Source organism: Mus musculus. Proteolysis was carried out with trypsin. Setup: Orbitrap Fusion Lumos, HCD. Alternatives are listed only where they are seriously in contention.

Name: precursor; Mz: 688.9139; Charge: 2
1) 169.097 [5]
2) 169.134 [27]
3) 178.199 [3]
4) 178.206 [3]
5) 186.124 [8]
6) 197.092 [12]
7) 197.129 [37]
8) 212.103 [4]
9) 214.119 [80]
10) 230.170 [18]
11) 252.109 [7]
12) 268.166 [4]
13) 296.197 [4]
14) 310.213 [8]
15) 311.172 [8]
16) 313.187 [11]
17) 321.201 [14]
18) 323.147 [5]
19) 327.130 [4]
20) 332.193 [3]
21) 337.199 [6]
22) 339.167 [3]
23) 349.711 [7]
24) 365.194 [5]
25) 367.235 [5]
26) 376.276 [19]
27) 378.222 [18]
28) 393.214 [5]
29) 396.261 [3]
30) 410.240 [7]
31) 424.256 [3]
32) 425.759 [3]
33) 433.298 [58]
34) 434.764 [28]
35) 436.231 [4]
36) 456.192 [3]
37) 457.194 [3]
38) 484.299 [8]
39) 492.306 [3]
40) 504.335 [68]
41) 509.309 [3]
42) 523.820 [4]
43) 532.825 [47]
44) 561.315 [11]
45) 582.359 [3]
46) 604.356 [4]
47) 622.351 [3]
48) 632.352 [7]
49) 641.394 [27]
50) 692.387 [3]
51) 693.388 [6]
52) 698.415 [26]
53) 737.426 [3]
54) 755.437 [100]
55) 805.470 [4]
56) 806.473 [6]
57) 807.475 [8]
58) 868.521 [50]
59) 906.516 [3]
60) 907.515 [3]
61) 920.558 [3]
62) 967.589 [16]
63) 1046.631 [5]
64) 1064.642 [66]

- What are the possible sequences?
  VNVPVIGGHAGK(+229.16) [0.99]

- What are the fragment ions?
  y6 at 755.437, b2 at 214.119, y3 at 504.335, y9 at 1064.642, y2 at 433.298, y7 at 868.521, y9²⁺ at 532.825, int VP at 197.129, y7²⁺ at 434.764, y4 at 641.394, int VP-CO at 169.134, y5 at 698.415, y1 at 376.276, intact tag at 230.170, y6²⁺ at 378.222, y8 at 967.589, b2-NH3 at 197.092, int PVIGGH at 561.315, b3 at 313.187, a2 at 186.124, y8²⁺ at 484.299, int NVP at 311.172, int PVI at 310.213, b4 at 410.240, int GGH at 252.109, int GGHA at 323.147, int IGGH at 365.194, int PVIG at 367.235, b4-NH3 at 393.214, int VPV at 296.197, y10²⁺ at 582.359, int PVIGG at 424.256, b5 at 509.309